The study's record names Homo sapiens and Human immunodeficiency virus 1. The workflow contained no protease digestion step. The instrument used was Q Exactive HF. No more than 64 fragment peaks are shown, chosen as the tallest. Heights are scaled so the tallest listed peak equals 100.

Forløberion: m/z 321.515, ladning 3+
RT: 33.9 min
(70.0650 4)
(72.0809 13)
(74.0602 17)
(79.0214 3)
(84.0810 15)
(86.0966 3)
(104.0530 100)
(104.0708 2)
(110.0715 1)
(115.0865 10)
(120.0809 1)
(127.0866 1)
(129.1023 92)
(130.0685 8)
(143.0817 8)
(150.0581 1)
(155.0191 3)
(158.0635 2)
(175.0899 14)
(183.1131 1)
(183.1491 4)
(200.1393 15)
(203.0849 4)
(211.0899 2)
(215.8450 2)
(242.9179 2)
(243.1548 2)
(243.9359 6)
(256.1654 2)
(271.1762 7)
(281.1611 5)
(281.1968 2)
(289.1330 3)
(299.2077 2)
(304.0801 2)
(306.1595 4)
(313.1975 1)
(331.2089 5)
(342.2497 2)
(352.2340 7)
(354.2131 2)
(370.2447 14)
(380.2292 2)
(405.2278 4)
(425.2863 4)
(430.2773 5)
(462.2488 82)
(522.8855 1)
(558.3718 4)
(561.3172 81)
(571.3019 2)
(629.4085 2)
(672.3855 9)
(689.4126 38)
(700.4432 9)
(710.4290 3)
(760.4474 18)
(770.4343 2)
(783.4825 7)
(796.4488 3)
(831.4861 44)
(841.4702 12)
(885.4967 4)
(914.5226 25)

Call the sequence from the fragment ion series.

Precursor at m/z 321.515 and 3+, hence neutral mass 961.523 Da.

We read the y series from the C-terminus, starting from water plus a proton (19.018):
y1 150.0581: +131.0403 = M
y2 306.1595: +156.1014 = R
y3 405.2278: +99.0683 = V
y4 462.2488: +57.0210 = G
y5 561.3172: +99.0684 = V
y6 689.4126: +128.0954 = K
y7 760.4474: +71.0348 = A
y8 831.4861: +71.0387 = A
Between the last y ion and the whole peptide (MH+): 131.04 = M

Peptide matched to the spectrum: MAAKVGVRM, computed mass 961.520 Da.

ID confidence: firm, 99%
Peak assignments: 72.0809 [immonium V]; 84.0810 [immonium K-NH3]; 104.0530 [immonium M]; 115.0865 [internal-AA-CO]; 143.0817 [internal-AA]; 150.0581 [y1]; 175.0899 [a2]; 200.1393 [internal-AK]; 203.0849 [b2]; 256.1654 [internal-VGV]; 271.1762 [internal-AAK]; 281.1611 [y5^2]; 289.1330 [y2-NH3]; 299.2077 [internal-AKV]; 306.1595 [y2]; 313.1975 [internal-GVR]; 370.2447 [internal-AAKV]; 405.2278 [y3]; 462.2488 [y4]; 561.3172 [y5]; 672.3855 [y6-NH3]; 689.4126 [y6]; 760.4474 [y7]; 796.4488 [b8-NH3]; 831.4861 [y8]